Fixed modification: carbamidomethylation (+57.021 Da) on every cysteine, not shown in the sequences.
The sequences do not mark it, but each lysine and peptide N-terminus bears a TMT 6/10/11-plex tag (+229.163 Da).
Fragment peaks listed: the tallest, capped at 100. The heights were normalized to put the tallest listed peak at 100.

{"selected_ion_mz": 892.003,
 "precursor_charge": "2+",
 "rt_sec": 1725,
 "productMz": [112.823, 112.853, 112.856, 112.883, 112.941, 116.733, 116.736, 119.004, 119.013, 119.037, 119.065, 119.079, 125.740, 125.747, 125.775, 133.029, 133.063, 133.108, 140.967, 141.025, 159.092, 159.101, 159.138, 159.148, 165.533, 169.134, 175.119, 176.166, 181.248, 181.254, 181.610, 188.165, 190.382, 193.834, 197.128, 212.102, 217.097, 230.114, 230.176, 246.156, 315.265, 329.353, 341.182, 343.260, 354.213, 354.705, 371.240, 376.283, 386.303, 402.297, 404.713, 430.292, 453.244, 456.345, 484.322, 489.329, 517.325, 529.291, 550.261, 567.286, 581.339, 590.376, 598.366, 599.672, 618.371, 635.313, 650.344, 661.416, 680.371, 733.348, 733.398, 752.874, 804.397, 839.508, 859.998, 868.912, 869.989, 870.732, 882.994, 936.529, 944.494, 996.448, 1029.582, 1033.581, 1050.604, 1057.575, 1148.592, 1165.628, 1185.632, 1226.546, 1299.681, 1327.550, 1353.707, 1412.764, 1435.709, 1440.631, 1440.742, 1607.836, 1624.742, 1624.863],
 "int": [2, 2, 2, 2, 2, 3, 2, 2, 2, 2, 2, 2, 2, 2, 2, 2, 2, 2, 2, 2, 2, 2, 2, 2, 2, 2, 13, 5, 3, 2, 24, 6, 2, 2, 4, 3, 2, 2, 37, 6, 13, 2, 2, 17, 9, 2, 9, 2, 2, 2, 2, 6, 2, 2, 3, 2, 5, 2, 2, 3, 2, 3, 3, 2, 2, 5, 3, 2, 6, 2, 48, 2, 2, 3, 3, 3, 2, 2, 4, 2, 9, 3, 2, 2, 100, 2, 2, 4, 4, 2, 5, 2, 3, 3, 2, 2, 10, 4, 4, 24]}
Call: LSSTDPNLQNIPVR, 0.99
Elemental formula: C74[13C]4H132N21[15N]O25 | Theoretical neutral mass: 1781.9839 Da | Bonds covered: 11 of 13 | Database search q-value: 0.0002 | Protein match: DNA polymerase I (polA, P00582) | Position in protein: 669-682 | Organism: Escherichia coli | Observed mass: 1781.991 Da
Explained peaks: y9 (1050.604), b5 (733.398), b1 (343.260), a1 (315.265), y1 (175.119), y13 (1440.742), y3 (371.240), b7 (944.494), y3-NH3 (354.213), internal PNLQNI (680.371), b2 (430.292), b10 (1299.681), b3 (517.325), y10 (1165.628), parent-H2O++ (882.994), internal PV (197.128), b9 (1185.632), internal PN (212.102), y12 (1353.707), y4 (484.322), internal PNLQN (567.286), b11 (1412.764), y7 (839.508), y5 (598.366), y5-NH3 (581.339), internal PV-CO (169.134), b8 (1057.575), y9-NH3 (1033.581), a8 (1029.582), y10-NH3 (1148.592), b4 (618.371), a3 (489.329), y8-NH3 (936.529), internal PNLQ (453.244), a2 (402.297)

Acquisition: The sample was sourced from Escherichia coli. Peptides were generated by digestion with trypsin. Spectra were acquired by HCD fragmentation; the instrument was Orbitrap Fusion.